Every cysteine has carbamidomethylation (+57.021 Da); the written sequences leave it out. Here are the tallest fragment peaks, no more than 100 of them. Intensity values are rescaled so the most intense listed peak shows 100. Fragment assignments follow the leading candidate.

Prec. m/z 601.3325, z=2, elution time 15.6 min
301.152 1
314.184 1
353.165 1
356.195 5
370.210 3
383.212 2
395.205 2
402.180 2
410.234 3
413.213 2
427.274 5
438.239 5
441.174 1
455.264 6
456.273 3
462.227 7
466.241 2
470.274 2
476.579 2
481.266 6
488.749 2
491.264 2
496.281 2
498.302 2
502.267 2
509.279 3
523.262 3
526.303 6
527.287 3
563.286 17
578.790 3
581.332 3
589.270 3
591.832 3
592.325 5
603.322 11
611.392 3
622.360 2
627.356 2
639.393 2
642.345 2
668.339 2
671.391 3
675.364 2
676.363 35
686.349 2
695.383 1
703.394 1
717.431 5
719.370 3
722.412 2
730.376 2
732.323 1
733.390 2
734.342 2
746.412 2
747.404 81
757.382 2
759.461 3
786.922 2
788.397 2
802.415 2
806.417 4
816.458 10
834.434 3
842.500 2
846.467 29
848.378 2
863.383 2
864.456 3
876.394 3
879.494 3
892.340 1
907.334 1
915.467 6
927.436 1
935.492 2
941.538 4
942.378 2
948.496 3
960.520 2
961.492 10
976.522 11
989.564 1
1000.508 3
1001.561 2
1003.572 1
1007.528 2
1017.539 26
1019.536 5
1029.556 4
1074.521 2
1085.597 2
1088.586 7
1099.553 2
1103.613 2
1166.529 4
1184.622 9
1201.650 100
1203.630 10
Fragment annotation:
  462.227 y4+
  563.286 y5+
  676.363 y6+
  747.404 y7+
  846.467 y8+
  960.520 y9+
  1017.539 y10+
  509.279 y10++
  1088.586 y11+
  356.195 b4+
  455.264 b5+
  526.303 b6+
  639.393 b7+
  730.376 y7-NH3+
  1000.508 y10-NH3+
  438.239 b5-NH3+
  622.360 b7-NH3+
  722.412 b8-H2O+
  611.392 a7+
  592.325 precursor-H2O++
Sequence: LAGNVALTTGQ[+0.9840]R (prob. 95%)
Theoretical neutral mass: 1200.6463 Da | Share of listed intensity explained: 42% | Bond coverage: 8 of 11 | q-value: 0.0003 | Protein: H(+)-transporting two-sector ATPase (AM587_10013361, W2I7V0) | Position in protein: 224-235 | Organism: Phytophthora nicotianae

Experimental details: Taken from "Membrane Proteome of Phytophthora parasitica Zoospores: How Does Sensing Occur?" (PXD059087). Source species: Phytophthora nicotianae. Experimental condition: material: zoospore flagella membrane fraction; time: zoospore stage; medium: V8 liquid medium, then 2% water agar for 7 days, zoospores released in water; extract: membrane-enriched (Mem-PER), SDS-PAGE gel band in-gel tryptic digest. The protein sample was treated with trypsin for digestion. The measurements were made on timsTOF Pro.